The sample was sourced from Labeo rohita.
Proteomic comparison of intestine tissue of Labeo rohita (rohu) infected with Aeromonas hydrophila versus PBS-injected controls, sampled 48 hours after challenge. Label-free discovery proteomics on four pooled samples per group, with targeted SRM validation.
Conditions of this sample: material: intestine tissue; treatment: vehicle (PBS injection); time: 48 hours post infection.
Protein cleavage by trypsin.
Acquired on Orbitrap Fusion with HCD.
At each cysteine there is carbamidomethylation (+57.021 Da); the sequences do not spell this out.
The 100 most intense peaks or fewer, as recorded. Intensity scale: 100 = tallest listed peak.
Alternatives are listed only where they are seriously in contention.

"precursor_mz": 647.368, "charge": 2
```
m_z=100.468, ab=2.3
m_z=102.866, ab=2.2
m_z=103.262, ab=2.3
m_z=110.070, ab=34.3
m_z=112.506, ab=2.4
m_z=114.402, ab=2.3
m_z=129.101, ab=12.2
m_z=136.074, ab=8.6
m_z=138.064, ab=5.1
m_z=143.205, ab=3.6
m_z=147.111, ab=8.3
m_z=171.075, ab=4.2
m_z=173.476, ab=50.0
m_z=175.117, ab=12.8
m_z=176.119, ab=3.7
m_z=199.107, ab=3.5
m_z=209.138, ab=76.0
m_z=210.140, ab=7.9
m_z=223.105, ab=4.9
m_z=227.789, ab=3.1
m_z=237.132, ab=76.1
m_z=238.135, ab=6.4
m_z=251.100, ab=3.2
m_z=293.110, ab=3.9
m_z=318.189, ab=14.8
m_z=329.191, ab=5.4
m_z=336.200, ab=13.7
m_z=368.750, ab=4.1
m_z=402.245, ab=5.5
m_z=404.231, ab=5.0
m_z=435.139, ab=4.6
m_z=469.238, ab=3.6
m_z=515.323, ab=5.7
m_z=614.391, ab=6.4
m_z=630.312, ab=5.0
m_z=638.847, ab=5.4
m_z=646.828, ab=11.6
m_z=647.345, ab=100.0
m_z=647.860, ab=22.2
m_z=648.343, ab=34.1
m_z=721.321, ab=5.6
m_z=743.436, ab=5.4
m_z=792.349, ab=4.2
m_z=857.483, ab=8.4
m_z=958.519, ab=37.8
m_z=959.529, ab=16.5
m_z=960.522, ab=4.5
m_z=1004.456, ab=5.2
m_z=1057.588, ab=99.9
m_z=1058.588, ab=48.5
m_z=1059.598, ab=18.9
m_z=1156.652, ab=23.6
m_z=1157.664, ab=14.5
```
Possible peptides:
* HVVTNEVIVQR | almost certain, 99%
Intensity explained: 62%; Cleavages seen: 9 of 10; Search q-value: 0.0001; Species: Labeo rohita
Matched peaks: imm. H (110.070); y1 (175.117); y1 iso1 (176.119); a2 (209.138); a2 iso1 (210.140); b2 (237.132); b2 iso1 (238.135); b3-H2O (318.189); b3 (336.200); y3 (402.245); y4 (515.323); y5 (614.391); prec-NH3 2+ (638.847); y6 (743.436); y7 (857.483); y8 (958.519); y8 iso1 (959.529); y9 (1057.588); y9 iso1 (1058.588); y9 iso2 (1059.598); y10 (1156.652); y10 iso1 (1157.664)